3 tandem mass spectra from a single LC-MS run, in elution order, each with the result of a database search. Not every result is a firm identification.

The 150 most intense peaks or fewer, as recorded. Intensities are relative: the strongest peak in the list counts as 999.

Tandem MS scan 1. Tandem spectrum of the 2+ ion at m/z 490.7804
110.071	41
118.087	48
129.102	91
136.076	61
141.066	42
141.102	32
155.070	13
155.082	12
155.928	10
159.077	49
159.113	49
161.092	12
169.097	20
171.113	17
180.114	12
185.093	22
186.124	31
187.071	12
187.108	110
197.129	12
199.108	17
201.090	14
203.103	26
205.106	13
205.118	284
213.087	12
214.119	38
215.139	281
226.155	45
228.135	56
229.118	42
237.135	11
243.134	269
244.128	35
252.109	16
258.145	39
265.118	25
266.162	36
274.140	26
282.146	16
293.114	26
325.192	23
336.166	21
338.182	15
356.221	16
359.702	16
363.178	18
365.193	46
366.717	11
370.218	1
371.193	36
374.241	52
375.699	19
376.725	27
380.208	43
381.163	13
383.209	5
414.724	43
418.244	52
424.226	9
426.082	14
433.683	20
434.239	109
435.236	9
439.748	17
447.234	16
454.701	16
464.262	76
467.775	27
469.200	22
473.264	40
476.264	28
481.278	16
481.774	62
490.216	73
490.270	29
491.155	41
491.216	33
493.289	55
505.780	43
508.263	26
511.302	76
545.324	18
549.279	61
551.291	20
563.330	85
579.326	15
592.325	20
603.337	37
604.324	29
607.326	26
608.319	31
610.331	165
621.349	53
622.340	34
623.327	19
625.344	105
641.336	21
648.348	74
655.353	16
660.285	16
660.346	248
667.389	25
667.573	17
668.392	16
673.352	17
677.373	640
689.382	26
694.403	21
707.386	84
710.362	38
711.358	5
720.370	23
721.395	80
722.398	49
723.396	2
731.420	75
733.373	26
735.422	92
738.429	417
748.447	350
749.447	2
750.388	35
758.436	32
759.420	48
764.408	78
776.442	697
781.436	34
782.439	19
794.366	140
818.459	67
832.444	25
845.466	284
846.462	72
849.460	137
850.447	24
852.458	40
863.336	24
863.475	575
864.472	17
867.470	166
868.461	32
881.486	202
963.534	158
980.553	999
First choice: IEINHKQV (prob. 0.99)
Taxon: Homo sapiens | Neutral mass: 979.546 Da
Interpreted peaks: 110.071 [imm H] | 118.087 [y1] | 215.139 [a2] | 228.135 [y2-18] | 229.118 [y2-17] | 243.134 [b2] | 356.221 [b3] | 359.702 [b6-17^2+] | 365.193 [internal-INH] | 374.241 [y3] | 380.208 [internal-NHK] | 434.239 [y7^2+] | 481.774 [parent-18^2+] | 493.289 [y4-18] | 508.263 [internal-NHKQ] | 511.302 [y4] | 579.326 [a5] | 607.326 [b5] | 608.319 [y5-17] | 625.344 [y5] | 721.395 [y6-17] | 722.398 [y6-17 M+1] | 723.396 [y6-17 M+2] | 735.422 [b6] | 738.429 [y6] | 845.466 [b7-18] | 846.462 [b7-18 M+1] | 849.460 [y7-18] | 850.447 [y7-17] | 863.475 [b7] | 864.472 [b7 M+1] | 867.470 [y7] | 980.553 [parent]

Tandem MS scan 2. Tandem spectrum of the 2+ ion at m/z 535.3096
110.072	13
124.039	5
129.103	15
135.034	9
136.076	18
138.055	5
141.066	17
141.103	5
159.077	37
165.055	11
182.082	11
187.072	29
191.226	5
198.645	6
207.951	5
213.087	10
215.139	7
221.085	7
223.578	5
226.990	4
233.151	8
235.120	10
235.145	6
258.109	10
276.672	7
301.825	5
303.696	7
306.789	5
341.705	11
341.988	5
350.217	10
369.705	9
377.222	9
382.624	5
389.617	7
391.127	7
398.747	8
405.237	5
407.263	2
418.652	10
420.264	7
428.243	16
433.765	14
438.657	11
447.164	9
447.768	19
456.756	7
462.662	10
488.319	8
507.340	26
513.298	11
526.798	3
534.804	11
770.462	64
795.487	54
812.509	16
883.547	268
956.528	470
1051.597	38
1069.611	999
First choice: GEAPARRVTI (prob. 0.60)
Neutral mass: 1068.605 Da
Interpreted peaks: 159.077 [a2] | 187.072 [b2] | 215.139 [y2-18] | 233.151 [y2] | 258.109 [b3] | 369.705 [b7^2+] | 433.765 [y8-17^2+] | 488.319 [y4] | 526.798 [parent-17^2+] | 795.487 [y7-17] | 812.509 [y7] | 883.547 [y8] | 1069.611 [parent]

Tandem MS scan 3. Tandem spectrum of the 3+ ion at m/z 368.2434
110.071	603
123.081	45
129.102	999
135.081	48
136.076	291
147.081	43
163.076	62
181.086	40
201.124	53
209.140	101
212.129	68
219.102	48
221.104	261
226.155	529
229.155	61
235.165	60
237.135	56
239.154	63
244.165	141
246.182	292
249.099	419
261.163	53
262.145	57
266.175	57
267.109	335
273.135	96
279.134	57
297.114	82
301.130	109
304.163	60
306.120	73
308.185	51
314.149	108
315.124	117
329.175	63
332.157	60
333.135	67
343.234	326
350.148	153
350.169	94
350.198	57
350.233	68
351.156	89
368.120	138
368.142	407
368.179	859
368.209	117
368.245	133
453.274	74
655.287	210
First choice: unassigned
Neutral mass: 1101.708 Da

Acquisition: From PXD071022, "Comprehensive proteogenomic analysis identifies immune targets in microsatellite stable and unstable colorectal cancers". Sample source (organism): Homo sapiens. Conditions of this sample: material: primary tumor tissue (large intestine); clinical group: mucinous adenocarcinoma; extract: HLA class I peptides (W6/32 immunoprecipitation). No protease was used to prepare these peptides. Instrument | Orbitrap Ascend.